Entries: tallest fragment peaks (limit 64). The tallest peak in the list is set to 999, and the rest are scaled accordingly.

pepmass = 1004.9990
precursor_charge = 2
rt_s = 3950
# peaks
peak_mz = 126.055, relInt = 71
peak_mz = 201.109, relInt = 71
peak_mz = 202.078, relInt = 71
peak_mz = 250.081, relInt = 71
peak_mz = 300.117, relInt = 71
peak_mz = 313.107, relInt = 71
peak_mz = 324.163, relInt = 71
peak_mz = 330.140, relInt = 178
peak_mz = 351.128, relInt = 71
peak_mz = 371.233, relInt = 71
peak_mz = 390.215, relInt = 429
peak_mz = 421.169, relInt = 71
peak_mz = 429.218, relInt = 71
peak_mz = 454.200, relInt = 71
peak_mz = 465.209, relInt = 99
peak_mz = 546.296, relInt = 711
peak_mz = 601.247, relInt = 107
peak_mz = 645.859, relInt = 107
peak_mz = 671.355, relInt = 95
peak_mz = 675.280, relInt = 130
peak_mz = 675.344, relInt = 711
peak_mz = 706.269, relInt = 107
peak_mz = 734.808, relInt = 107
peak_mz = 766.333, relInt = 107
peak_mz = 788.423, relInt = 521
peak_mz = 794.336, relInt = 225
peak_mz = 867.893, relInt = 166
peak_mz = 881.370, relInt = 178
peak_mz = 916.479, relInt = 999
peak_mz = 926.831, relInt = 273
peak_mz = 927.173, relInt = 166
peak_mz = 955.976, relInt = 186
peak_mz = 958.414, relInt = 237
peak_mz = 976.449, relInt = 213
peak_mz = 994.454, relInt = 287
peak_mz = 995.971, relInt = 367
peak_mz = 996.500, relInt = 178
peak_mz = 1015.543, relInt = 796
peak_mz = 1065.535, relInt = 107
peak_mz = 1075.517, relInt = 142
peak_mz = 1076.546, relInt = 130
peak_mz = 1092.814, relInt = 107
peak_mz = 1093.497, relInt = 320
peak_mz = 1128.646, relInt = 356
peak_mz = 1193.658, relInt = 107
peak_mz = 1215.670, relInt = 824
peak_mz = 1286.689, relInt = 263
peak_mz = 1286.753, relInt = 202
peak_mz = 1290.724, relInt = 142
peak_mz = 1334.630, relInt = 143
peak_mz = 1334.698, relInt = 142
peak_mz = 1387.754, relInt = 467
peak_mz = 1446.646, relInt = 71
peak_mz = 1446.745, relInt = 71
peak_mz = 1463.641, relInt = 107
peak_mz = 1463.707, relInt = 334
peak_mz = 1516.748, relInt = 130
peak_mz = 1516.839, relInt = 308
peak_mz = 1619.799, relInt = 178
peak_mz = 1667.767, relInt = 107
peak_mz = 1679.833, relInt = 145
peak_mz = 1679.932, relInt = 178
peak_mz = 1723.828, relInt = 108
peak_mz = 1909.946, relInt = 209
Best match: SNQYETASLVQIEGVNTR
Confidence in the match: confident
PTMs: none | Formula: C84H137N25O32 | Monoisotopic mass: 2007.9861 Da | Bond coverage: 11 of 17 | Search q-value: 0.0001 | Residues whose order the peaks leave open: S1-Q3, Y4-E5, G14-V15, N16-R18
Interpreted peaks: y8+ = 916.48, y11+ = 1215.67, y9+ = 1015.54, y5+ = 546.30, y6+ = 675.34, y7+ = 788.42, y13+ = 1387.75, y3+ = 390.22, y10+ = 1128.65, b13+ = 1463.71, b10+ = 1093.50, b9+ = 994.45, y12+ = 1286.69, b7+ = 794.34, b9-H2O+ = 976.45, precursor-NH3++ = 996.50, b3+ = 330.14, b8+ = 881.37, b15+ = 1619.80, y15+ = 1679.83, b10-H2O+ = 1075.52, b6-NH3+ = 706.27, a7+ = 766.33, int(QYE) = 421.17

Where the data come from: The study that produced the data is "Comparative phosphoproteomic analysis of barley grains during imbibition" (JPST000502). Experimental condition: organism: Hordeum vulgare; strain: Golden Promise; material: embryo; extract: phosphopeptide enrichment (HAMMOC, titania). Proteins were proteolysed with trypsin. MS used: TripleTOF 5600.